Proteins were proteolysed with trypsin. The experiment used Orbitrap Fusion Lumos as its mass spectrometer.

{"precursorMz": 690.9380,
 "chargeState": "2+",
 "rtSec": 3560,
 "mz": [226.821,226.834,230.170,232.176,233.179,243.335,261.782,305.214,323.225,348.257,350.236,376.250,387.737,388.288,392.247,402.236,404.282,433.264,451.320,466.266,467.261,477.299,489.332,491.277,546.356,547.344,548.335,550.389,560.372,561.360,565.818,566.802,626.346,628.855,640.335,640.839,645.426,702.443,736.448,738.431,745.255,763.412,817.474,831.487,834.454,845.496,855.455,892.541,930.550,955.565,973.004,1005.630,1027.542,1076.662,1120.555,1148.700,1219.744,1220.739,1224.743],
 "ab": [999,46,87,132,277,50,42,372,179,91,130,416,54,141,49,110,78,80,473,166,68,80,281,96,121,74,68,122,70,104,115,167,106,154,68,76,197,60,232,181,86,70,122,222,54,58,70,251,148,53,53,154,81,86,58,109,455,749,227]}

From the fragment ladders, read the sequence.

The neutral mass is 1379.861 Da for the 2+ precursor at m/z 690.9380.

Starting from water plus a proton (19.018), the y series reads from the C-terminus:
y1 451.320: +432.302 = K(+304.21)
y2 550.389: +99.069 = V
y4 736.448: +186.059 = a gap, perhaps A + D, or E + G
y? 892.541: +156.093 = a gap, perhaps R, or G + V
y? 1005.630: +113.089 = L/I
Last y -> MH+ (whole peptide): 375.24 = A with the terminal +304.21

Stepping through the b ions from the N-terminus, beginning from a proton (1.007):
b1 376.250: +375.243 = A with the terminal +304.21
b2 489.332: +113.082 = L/I
b3 546.356: +57.024 = G
b4 645.426: +99.070 = V
b5 702.443: +57.017 = G
b6 831.487: +129.044 = E
b7 930.550: +99.063 = V
From the last b ion to the whole peptide (MH+ - H2O): 432.31 = K(+304.21)

It matches (tmtpro)-ALGVGEVK(tmtpro), which is 1379.863 Da by calculation. The mass differences alone cannot distinguish L from I.

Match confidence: high, 99%
Assigned peaks: 305.214 cleaved tag | 348.257 a1 | 376.250 b1 | 451.320 y1 | 489.332 b2 | 546.356 b3 | 550.389 y2 | 645.426 b4 | 702.443 b5 | 736.448 y4 | 831.487 b6 | 892.541 y6 | 930.550 b7 | 1005.630 y7